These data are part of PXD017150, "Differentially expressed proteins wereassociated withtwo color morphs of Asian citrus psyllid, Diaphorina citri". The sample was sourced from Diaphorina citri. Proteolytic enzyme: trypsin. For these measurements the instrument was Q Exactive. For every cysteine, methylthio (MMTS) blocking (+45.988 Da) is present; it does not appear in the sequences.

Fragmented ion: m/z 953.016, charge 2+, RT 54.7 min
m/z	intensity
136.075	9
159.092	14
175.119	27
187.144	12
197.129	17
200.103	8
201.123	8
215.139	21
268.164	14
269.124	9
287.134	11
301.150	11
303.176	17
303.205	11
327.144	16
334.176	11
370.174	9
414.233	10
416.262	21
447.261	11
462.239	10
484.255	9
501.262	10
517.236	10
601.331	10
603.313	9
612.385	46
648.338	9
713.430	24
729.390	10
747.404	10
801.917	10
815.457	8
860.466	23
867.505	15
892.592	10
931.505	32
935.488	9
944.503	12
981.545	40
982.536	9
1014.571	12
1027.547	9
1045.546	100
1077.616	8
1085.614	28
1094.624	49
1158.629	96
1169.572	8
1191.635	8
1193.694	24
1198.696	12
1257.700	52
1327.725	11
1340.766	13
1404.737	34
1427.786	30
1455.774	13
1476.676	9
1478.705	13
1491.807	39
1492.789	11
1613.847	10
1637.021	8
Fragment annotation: 175.119 -> y1, 187.144 -> a2, 197.129 -> b2-18, 200.103 -> internal-AQ, 215.139 -> b2, 268.164 -> b3-18, 269.124 -> internal-AQS-18, 287.134 -> internal-AQS, 301.150 -> internal-TAQ, 303.176 -> y2, 334.176 -> internal-SFV, 414.233 -> b4, 416.262 -> y3, 447.261 -> internal-SFVI, 501.262 -> b5, 612.385 -> y5, 648.338 -> b6, 713.430 -> y6, 729.390 -> b7-18, 747.404 -> b7, 801.917 -> y14-17(2+), 860.466 -> y7, 867.505 -> y8-64, 931.505 -> y8, 944.503 -> precursor-17(2+), 981.545 -> y9-64, 1027.547 -> b10-18, 1045.546 -> y9, 1158.629 -> y10, 1193.694 -> y11-64, 1257.700 -> y11, 1340.766 -> y12-64, 1491.807 -> y13
Ranked matches:
* ITAQSFVINAM(ox)TPVLQR | very strong, 99%
Modifications: oxidation on M11
Formula: C84H141N23O25S
Explained intensity: 65%
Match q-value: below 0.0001
Residues the ladder does not order: I1-T2, A3-Q4, P13-V14